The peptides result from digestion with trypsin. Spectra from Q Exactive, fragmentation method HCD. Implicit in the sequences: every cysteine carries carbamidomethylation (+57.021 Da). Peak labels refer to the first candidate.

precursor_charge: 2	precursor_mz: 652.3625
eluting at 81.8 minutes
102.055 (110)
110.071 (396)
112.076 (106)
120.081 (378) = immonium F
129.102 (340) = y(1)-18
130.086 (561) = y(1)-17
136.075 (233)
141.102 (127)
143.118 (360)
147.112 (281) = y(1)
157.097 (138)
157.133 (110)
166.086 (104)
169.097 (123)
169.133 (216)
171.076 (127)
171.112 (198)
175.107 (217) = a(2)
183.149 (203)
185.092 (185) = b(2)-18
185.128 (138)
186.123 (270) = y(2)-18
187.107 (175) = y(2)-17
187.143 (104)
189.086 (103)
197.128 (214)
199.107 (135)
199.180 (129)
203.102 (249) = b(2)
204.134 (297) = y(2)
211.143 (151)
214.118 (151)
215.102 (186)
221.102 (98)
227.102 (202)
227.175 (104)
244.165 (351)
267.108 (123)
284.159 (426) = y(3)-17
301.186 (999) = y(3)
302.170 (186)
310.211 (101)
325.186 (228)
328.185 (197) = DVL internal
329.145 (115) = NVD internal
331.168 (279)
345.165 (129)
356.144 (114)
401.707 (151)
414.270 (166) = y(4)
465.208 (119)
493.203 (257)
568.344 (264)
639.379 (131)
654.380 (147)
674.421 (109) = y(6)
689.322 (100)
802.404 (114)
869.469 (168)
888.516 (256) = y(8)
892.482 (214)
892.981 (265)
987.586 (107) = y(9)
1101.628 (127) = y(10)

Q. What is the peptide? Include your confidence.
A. TTNVDVLFLPGK - high